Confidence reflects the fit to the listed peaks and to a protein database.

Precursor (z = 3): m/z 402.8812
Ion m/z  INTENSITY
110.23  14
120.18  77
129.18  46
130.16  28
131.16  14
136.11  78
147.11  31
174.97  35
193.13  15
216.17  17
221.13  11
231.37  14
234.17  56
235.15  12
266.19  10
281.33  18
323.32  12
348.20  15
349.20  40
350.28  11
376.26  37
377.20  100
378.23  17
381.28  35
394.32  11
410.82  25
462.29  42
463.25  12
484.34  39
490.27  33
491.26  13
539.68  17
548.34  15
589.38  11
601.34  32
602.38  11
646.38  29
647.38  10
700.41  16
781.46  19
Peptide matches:
1. QGAHIVGYFSK | 0.99
Modified residues: none | Share of listed intensity explained: 57% | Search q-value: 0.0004 | Protein: Histone acetyltransferase KAT8 (KAT8, Q9H7Z6) | Organism: Homo sapiens | Measured neutral mass: 1205.622 Da | Residues whose order the peaks leave open: G2-H4, G7-Y8
Peak labels: 377.20 b4-NH3, 136.11 immonium Y, 120.18 immonium F, 234.17 y2, 129.18 y1-H2O, 381.28 y3, 601.34 y5, 147.11 y1, 646.38 b7-NH3, 378.23 b4-NH3 iso1, 539.68 y10++, 216.17 y2-H2O, 700.41 y6, 110.23 immonium H, 323.32 b7-H2O++, 589.38 b6-NH3, 394.32 b4, 602.38 y5 iso1, 647.38 b7-NH3 iso1

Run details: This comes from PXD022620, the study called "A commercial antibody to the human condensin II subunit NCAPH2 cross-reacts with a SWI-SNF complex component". The sample material stems from Homo sapiens. Sample conditions: extract: on-bead tryptic digest of immunoprecipitate; method: Orbitrap Fusion. The proteins were cleaved with trypsin. MS/MS fragmentation: HCD. Low-resolution MS/MS; allow 0.5 m/z on fragment masses.